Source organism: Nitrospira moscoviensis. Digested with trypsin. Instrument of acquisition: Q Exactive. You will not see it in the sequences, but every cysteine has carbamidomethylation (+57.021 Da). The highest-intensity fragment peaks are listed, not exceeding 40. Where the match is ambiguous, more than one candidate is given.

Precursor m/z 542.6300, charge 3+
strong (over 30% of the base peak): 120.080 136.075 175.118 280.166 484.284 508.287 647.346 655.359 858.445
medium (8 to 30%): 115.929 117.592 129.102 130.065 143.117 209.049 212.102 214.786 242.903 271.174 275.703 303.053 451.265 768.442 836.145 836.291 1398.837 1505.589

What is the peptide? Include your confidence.
RIVDYPNLFGYLR (99%)

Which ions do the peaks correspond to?
Imm-F (120.080); Imm-Y (136.075); y1 (175.118); internal-PN (212.102); y2-NH3 (271.174); y3 (451.265); b4 (484.284); y4 (508.287); b5 (647.346); y5 (655.359); y6 (768.442); b7 (858.445)